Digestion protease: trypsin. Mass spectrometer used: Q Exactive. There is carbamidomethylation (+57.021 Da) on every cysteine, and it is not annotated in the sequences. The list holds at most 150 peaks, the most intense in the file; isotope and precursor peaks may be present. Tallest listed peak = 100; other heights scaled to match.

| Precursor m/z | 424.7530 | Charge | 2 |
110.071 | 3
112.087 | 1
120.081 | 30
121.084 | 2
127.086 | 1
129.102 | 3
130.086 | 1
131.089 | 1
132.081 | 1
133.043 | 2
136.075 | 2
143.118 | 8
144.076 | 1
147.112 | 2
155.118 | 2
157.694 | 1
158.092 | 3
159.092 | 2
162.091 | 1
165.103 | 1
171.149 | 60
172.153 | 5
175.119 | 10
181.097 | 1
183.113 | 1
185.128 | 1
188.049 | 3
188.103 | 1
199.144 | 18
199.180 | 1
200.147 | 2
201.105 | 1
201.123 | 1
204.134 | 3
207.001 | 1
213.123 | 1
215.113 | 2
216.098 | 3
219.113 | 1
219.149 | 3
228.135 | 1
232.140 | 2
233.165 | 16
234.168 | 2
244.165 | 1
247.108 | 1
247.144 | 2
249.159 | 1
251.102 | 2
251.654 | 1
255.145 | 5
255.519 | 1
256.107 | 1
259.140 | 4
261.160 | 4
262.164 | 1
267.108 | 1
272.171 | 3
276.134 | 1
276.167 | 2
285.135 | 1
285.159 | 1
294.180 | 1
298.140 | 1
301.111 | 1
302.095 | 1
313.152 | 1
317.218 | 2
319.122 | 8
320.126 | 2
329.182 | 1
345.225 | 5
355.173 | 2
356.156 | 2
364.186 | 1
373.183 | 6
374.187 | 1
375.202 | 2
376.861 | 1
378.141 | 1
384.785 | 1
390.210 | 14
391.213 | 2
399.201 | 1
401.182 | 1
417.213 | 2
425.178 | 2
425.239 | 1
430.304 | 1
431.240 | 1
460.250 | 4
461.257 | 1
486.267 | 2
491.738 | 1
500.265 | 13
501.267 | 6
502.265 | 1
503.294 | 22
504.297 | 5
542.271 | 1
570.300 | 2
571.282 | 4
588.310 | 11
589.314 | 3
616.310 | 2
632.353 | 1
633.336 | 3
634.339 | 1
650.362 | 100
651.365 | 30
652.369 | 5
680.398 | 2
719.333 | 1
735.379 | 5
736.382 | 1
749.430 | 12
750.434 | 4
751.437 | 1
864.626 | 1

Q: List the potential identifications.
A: VVFLNTR - 0.99

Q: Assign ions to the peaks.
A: 112.087 = imm R-NH3 | 120.081 = imm F | 121.084 = imm F M+1 | 158.092 = y1-NH3 | 171.149 = a2 | 172.153 = a2 M+1 | 175.119 = y1 | 188.103 = NT-CO internal | 199.144 = b2 | 200.147 = b2 M+1 | 216.098 = NT internal | 219.149 = VF-CO internal | 228.135 = LN internal | 233.165 = FL-CO internal | 234.168 = FL-CO internal M+1 | 247.144 = VF internal | 259.140 = y2-NH3 | 261.160 = FL internal | 262.164 = FL internal M+1 | 276.167 = y2 | 329.182 = LNT internal | 373.183 = y3-NH3 | 374.187 = y3-NH3 M+1 | 375.202 = FLN internal | 390.210 = y3 | 391.213 = y3 M+1 | 486.267 = y4-NH3 | 503.294 = y4 | 504.297 = y4 M+1 | 632.353 = y5-H2O | 633.336 = y5-NH3 | 634.339 = y5-NH3 M+1 | 650.362 = y5 | 651.365 = y5 M+1 | 652.369 = y5 M+2 | 749.430 = y6 | 750.434 = y6 M+1 | 751.437 = y6 M+2

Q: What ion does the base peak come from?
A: m/z 650.362 is due to y5, that is, the last 5 residues (FLNTR), charge 1+.

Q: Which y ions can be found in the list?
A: y1, y2, y3, y4, y5 and y6.

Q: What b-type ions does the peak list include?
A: b2.